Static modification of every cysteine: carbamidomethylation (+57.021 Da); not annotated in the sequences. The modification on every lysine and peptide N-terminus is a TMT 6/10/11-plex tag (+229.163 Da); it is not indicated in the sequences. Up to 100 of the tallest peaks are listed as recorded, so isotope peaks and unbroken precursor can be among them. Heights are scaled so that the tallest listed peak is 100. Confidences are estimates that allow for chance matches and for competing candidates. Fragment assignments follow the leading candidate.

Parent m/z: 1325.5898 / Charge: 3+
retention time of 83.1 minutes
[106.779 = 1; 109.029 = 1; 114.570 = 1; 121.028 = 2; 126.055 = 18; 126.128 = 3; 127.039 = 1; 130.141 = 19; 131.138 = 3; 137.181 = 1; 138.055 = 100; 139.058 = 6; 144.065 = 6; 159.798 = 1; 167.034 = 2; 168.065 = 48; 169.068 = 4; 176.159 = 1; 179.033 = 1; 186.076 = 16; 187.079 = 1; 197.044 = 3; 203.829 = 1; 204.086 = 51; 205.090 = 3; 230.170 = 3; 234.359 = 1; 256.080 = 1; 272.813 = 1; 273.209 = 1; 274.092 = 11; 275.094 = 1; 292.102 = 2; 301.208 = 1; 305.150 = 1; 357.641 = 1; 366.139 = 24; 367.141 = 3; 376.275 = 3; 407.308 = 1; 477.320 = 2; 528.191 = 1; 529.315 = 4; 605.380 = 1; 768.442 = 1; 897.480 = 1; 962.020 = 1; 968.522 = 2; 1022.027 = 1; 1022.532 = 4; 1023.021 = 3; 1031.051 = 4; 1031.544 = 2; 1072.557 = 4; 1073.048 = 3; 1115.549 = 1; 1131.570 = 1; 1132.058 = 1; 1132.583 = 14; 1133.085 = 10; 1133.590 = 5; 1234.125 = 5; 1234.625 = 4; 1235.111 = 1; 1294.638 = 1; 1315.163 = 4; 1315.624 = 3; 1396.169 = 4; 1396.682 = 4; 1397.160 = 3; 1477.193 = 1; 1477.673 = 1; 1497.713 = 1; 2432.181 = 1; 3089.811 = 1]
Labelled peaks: 376.275: y(1), 477.320: y(2), 605.380: y(3), 768.442: y(4), 897.480: y(5), 968.522: y(6), 1131.570: y(7), 301.208: b(1), 529.315: b(3), 138.055: oxonium HexNAc fragment, 144.065: oxonium HexNAc fragment, 168.065: oxonium HexNAc-2H2O, 186.076: oxonium HexNAc-H2O, 204.086: oxonium HexNAc, 274.092: oxonium NeuAc-H2O, 292.102: oxonium NeuAc, 366.139: oxonium HexHexNAc, 528.191: oxonium Hex2HexNAc, 1031.051: Y0++, 1132.583: Y1++, 1234.125: Y2++, 1315.163: Y3++, 1396.169: Y4++, 1477.193: Y5++, 230.170: cleaved tag, 126.128: reporter, 130.141: reporter, 131.138: reporter, 139.058: oxonium HexNAc fragment isotope, 169.068: oxonium HexNAc-2H2O isotope, 187.079: oxonium HexNAc-H2O isotope, 205.090: oxonium HexNAc isotope, 275.094: oxonium NeuAc-H2O isotope, 367.141: oxonium HexHexNAc isotope, 1031.544: Y0++ isotope, 1133.085: Y1++ isotope, 1133.590: Y1++ 2nd isotope, 1234.625: Y2++ isotope, 1396.682: Y4++ isotope
Hits: {"ALDN[+1913.6770]SSLYAEYQTK": "90%"}
Modified residues: an N-glycan of composition HexNAc4Hex5NeuAc1 on N4
Monoisotopic mass: 3973.7602 Da
Precursor error: -3.2 ppm
Matched intensity: 85%
Cleavages seen: 9 of 13
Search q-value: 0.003
Order not fixed by the main ion series: L2-D3, N4-L7

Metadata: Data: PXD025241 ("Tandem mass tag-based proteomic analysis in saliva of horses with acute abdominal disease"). The specimen is from Equus caballus. The study asks how the salivary proteome of horses changes with acute abdominal disease, to find possible biomarkers. Saliva from diseased horses and healthy horses was labelled with TMT 6-plex and run in multiplexed sets, each containing a pooled internal standard. Experimental condition: material: saliva; mixed conditions: acute abdominal disease and healthy horses with pooled internal standard. Peptides were generated by digestion with trypsin. Instrument = Q Exactive Plus.